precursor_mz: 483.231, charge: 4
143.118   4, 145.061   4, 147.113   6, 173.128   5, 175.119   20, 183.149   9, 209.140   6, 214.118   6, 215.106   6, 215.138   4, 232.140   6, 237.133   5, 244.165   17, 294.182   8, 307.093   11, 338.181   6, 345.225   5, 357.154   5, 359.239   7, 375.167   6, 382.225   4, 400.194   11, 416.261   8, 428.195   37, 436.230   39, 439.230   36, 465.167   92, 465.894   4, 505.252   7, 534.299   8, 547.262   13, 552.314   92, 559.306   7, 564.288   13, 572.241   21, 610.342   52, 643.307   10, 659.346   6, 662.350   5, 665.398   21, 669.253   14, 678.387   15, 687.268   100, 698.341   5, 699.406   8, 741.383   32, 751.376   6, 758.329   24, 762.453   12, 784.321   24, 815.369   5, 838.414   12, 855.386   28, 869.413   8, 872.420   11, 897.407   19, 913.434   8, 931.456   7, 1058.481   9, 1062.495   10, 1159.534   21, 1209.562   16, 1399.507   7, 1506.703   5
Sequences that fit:
#1 SGVYQHVTGEMMGGHAIR, probability 0.99
PTMs: none | Molecular formula: C81H128N26O25S2 | Explained intensity: 18% | Bonds covered: 9 of 17 | Protein's organism: Homo sapiens | Residues the ladder does not order: S1-G2, V3-Q5, H6-V7, G9-E10, G13-H15, A16-I17
Labelled peaks: 175.119 = y1, 359.239 = y3, 610.342 = y6, 741.383 = y7, 1159.534 = y11, 698.341 = y13 2+, 465.894 = y13 3+, 145.061 = b2, 872.420 = b8, 1058.481 = b10, 1506.703 = y14-NH3, 913.434 = y17-NH3 2+, 338.181 = internal-HVT

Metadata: The sample was taken from Homo sapiens. Experimental condition: material: kidney glomeruli (laser-microdissected, FFPE biopsy); clinical group: membranous nephropathy. Proteins were subjected to digestion with trypsin. Instrument = Q Exactive.